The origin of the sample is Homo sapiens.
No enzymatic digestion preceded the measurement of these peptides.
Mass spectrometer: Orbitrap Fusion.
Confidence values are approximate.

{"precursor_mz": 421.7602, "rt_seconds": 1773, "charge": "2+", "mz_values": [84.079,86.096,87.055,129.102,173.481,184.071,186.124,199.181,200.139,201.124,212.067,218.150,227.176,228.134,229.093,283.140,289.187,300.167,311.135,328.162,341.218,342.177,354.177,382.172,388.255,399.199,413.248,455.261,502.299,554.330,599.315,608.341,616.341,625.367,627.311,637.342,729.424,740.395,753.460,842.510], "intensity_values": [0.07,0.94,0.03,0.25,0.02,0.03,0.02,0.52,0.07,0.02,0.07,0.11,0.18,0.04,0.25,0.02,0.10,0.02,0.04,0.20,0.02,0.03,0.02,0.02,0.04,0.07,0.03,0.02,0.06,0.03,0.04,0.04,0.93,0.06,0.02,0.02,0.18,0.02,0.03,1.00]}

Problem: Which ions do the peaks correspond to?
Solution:
  84.079 imm K-NH3
  86.096 imm L/I
  87.055 imm N
  199.181 a2+
  200.139 y2-H2O+
  201.124 y2-NH3+
  218.150 y2+
  227.176 b2+
  228.134 int. IN
  229.093 int. NN
  289.187 y3+
  328.162 int. NNV
  341.218 b3+
  342.177 int. INN
  388.255 y4+
  399.199 int. NNVA
  413.248 p-NH3++
  455.261 b4+
  502.299 y5+
  554.330 b5+
  599.315 y6-NH3+
  608.341 b6-NH3+
  616.341 y6+
  625.367 b6+
  729.424 y7+
  753.460 b7+
  842.510 p+

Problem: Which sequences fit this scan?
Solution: LINNVAKA
How sure: 99%